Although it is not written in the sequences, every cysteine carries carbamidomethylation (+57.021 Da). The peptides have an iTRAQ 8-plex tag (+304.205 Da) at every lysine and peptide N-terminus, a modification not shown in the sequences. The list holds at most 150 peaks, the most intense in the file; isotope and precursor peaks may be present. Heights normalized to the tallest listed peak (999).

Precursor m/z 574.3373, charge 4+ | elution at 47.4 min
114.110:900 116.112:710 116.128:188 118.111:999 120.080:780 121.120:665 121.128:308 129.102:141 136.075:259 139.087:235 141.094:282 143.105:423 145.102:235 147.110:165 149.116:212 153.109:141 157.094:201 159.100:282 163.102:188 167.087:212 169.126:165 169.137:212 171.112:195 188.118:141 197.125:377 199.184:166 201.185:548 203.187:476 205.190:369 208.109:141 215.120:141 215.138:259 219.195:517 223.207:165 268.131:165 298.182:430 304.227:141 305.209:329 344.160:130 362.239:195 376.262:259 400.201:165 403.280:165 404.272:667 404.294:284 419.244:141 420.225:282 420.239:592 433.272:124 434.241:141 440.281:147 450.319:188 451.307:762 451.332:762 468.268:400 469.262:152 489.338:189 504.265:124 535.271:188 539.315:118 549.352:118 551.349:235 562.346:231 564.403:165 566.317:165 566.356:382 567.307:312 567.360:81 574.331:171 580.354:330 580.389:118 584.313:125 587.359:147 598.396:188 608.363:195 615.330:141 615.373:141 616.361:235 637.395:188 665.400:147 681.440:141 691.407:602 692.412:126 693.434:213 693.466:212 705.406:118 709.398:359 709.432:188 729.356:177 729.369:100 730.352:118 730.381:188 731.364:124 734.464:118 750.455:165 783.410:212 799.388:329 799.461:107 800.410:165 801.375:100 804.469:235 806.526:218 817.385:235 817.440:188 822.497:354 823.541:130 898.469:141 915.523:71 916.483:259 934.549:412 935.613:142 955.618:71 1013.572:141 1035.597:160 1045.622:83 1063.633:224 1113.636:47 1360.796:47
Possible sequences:
1) VFGTLLQPVTPSLADK 0.90
Modifications: only the fixed ones; Intensity explained: 27%; Backbone bonds with an ion: 11 of 15; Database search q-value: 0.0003; Protein match: Methionine--tRNA ligase, mitochondrial (MARS2, A0ABI7YG06); Protein positions: 519-534; Neutral mass: 2293.320 Da; Residues the ladder does not order: L6-Q7, P8-V9, L13-A14, D15-K16
Peaks accounted for: 114.110 (tag reporter) | 116.112 (tag reporter) | 118.111 (tag reporter) | 121.120 (tag reporter) | 305.209 (whole tag) | 404.272 (b1) | 419.244 (y5^2) | 551.349 (b2) | 566.356 (y2) | 567.360 (y2 isotope) | 608.363 (b3) | 616.361 (y9^2) | 691.407 (b4-H2O) | 692.412 (b4-H2O isotope) | 709.432 (b4) | 750.455 (y4) | 822.497 (b5) | 934.549 (y6) | 1035.597 (y7) | 1045.622 (b7-H2O) | 1063.633 (b7) | 1360.796 (b10)

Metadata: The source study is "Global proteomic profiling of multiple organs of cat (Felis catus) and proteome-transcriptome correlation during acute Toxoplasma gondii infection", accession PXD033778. organism=Felis catus. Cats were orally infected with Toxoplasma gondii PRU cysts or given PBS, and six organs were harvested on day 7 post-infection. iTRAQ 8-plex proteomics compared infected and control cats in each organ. Sample details: time: 7 days post-infection. Proteins were subjected to digestion with trypsin. Source instrument: TripleTOF 5600.